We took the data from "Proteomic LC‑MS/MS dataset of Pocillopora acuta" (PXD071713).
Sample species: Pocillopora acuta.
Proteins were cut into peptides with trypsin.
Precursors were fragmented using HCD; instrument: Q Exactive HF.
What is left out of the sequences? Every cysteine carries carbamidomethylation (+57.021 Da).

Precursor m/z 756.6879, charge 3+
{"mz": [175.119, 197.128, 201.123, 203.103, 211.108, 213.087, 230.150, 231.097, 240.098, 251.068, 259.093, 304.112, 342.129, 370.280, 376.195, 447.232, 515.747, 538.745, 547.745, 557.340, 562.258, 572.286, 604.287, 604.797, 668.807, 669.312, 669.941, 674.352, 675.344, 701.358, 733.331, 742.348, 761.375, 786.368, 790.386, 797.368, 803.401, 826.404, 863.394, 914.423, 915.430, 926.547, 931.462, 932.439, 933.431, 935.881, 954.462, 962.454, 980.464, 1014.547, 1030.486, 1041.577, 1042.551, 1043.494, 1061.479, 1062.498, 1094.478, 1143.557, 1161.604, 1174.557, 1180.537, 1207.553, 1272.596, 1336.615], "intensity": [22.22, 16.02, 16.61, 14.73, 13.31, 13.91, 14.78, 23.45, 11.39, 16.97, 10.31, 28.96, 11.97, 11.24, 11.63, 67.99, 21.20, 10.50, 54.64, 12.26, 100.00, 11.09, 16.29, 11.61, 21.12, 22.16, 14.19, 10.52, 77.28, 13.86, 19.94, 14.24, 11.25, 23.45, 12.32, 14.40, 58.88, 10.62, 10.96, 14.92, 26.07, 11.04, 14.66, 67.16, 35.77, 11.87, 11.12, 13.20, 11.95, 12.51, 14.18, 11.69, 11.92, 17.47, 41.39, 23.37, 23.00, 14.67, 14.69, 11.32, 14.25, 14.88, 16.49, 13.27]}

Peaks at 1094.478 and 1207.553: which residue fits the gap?
Peak-to-peak difference 113.075; matches leucine or isoleucine (L/I), residue mass 113.084.

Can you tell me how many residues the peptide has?
19 amino acid residues.

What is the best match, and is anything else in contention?
1) KKIEM(ox)DM(ox)ADLEEQLDASNR (prob. 0.99)

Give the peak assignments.
y1 at 175.12; y3 at 376.20; y4 at 447.23; y5 at 562.26; y6 at 675.34; y7 at 803.40; y8 at 932.44; y9 at 1061.48; y10 at 1174.56; b3 at 370.28; b6 at 761.38; b9 at 1094.48; b9++ at 547.75; b10 at 1207.55; b10++ at 604.29; b11 at 1336.62; b11++ at 668.81; b12++ at 733.33; b13++ at 797.37; y7-NH3 at 786.37; y8-H2O at 914.42; y8-NH3 at 915.43; y9-H2O at 1043.49; b9-CH4SO at 1030.49; b9-H2O++ at 538.75; int EE-CO at 231.10; int EE at 259.09; b11++ M+1 at 669.31

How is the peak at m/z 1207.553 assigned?
m/z 1207.553 is assigned as b10, that is, the first 10 residues (KKIEMDMADL), charge 1+.

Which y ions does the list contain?
y1, y3, y4, y5, y6, y7, y8, y9 and y10.